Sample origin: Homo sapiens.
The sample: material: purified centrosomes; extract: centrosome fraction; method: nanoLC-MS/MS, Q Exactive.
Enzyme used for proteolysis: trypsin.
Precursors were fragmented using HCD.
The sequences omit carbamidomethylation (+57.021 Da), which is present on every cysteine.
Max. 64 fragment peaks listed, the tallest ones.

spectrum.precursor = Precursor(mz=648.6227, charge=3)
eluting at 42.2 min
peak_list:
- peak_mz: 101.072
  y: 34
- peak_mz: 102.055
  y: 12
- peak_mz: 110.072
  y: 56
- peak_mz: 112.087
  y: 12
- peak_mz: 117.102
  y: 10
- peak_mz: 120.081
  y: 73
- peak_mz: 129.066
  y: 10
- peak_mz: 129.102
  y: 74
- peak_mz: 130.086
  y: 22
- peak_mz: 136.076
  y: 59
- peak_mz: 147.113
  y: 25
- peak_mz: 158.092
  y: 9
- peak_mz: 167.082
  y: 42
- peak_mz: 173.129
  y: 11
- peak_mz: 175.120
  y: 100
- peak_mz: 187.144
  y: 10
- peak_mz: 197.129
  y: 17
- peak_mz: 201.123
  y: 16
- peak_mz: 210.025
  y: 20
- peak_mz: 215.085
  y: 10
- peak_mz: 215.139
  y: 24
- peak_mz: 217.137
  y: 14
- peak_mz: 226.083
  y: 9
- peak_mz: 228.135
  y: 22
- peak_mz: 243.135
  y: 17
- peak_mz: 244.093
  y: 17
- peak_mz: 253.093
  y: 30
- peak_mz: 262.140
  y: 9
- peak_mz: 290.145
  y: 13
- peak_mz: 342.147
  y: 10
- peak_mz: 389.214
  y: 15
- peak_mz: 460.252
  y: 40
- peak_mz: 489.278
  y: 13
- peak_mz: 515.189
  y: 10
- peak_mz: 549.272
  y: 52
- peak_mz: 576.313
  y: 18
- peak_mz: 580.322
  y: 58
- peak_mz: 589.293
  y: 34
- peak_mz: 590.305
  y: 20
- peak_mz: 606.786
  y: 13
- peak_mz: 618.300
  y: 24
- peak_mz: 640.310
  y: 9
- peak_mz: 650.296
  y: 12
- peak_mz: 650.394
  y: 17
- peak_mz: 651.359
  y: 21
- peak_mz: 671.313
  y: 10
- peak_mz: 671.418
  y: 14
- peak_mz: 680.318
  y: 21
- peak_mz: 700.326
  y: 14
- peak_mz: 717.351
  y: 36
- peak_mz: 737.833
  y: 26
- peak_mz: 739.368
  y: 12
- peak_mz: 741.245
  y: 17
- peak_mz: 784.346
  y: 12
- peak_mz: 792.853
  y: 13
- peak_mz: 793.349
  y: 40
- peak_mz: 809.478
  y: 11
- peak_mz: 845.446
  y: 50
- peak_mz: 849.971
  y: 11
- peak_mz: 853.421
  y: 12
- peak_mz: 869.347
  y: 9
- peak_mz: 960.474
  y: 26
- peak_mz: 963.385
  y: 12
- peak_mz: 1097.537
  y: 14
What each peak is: 175.120 [y1], 120.081 [imm(F)], 110.072 [imm(H)], 549.272 [y9^2+], 845.446 [y7], 460.252 [y4], 793.349 [y13-NH3^2+], 717.351 [y6], 101.072 [imm(Q)], 589.293 [y5], 253.093 [internal DH], 960.474 [y8], 737.833 [y12^2+], 228.135 [internal VQ], 680.318 [y11^2+], 244.093 [internal QD], 389.214 [y3], 700.326 [y6-NH3], 1097.537 [y9], 792.853 [y13-H2O^2+], 290.145 [y2], 606.786 [y10^2+], 112.087 [imm(R-NH3)], 102.055 [imm(E)], 215.085 [a2], 342.147 [b3], 515.189 [internal DFDH], 671.313 [y11-H2O^2+], 158.092 [y1-NH3]
Top hit: (-17.03)-QMVQDFDHDKQEAVDR
How sure: 99%
Not ruled out: none found
PTMs: cyclisation to pyroglutamate on the N-terminus; Elemental formula: C81H122N24O30S; Theoretical neutral mass: 1942.8479 Da; Bond coverage: 13 of 15; Precursor neutral mass: 1942.846 Da